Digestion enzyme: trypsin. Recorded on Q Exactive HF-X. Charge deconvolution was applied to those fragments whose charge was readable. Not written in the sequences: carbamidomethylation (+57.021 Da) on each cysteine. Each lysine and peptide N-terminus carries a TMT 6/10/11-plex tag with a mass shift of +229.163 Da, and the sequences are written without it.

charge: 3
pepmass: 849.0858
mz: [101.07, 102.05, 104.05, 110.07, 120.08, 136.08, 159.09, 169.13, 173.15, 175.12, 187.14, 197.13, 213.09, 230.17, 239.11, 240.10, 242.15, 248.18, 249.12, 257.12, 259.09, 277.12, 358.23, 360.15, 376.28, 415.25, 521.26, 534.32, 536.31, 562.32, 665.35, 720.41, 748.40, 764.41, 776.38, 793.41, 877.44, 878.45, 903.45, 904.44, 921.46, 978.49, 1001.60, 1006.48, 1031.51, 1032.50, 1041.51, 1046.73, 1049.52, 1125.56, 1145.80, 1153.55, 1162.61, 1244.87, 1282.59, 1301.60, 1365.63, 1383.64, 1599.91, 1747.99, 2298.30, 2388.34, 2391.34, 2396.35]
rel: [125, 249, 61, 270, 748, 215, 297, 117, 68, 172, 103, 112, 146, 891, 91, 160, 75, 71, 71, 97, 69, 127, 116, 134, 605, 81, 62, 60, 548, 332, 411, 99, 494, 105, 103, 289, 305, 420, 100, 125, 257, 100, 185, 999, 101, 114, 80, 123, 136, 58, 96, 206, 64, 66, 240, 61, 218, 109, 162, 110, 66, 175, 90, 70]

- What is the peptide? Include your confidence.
    QGFWEEFETLQQQECK	near certain, 99%

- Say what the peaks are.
  376.28 -> y1 | 536.31 -> y2 | 665.35 -> y3 | 793.41 -> y4 | 921.46 -> y5 | 1049.52 -> y6 | 1162.61 -> y7 | 358.23 -> b1 | 415.25 -> b2 | 562.32 -> b3 | 748.40 -> b4 | 877.44 -> b5 | 1006.48 -> b6 | 1153.55 -> b7 | 1282.59 -> b8 | 1383.64 -> b9 | 776.38 -> y4-NH3 | 903.45 -> y5-H2O | 904.44 -> y5-NH3 | 1031.51 -> y6-H2O | 1032.50 -> y6-NH3 | 1365.63 -> b9-H2O | 534.32 -> a3 | 720.41 -> a4 | 978.49 -> a6 | 1125.56 -> a7 | 242.15 -> int LQ | 249.12 -> int EF-CO | 257.12 -> int QQ | 259.09 -> int EE | 277.12 -> int EF | 101.07 -> immonium Q | 102.05 -> immonium E | 120.08 -> immonium F | 159.09 -> immonium W | 230.17 -> intact tag

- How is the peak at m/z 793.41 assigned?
  The peak at m/z 793.41 is y4: the last 4 residues (QECK), charge 1+.